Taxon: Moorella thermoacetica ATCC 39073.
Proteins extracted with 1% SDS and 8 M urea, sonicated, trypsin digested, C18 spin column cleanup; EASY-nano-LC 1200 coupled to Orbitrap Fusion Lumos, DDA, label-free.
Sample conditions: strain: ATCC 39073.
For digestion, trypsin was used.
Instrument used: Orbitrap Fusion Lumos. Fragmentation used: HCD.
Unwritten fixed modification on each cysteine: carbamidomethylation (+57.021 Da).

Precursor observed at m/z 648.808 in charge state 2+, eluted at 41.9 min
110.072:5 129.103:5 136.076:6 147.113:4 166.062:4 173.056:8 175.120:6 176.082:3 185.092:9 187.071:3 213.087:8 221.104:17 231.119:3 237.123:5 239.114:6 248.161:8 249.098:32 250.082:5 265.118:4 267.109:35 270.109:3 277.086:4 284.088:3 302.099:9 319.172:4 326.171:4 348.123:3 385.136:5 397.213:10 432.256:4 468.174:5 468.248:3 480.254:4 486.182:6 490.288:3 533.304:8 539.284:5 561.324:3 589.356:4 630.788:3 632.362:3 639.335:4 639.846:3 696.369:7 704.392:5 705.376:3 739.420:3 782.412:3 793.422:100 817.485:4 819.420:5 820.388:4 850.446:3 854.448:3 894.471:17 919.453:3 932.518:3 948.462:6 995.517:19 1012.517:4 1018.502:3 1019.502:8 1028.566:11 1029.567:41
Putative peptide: DGETTPYTLSGR
Confidence in the match: confident, 99%
Other contenders: none in contention
Modified residues: none
Cleavages seen: 9 of 11
Measured neutral mass: 1295.601 Da
Residues the ladder does not order: D1-G2, S10-G11
Peaks accounted for: 136.08 -> Imm-Y | 173.06 -> b2 | 175.12 -> y1 | 284.09 -> b3-H2O | 302.10 -> b3 | 319.17 -> y3 | 385.14 -> b4-H2O | 397.21 -> y7^2 | 432.26 -> y4 | 486.18 -> b5-H2O | 533.30 -> y5 | 696.37 -> y6 | 793.42 -> y7 | 894.47 -> y8 | 995.52 -> y9
Likely also present: EHPDLAAALETK, 2+, precursor 647.84. Ions: 147.11 -> y1 | 248.16 -> y2 | 267.11 -> b2 | 490.29 -> y4 | 561.32 -> y5 | 632.36 -> y6 | 1028.57 -> y10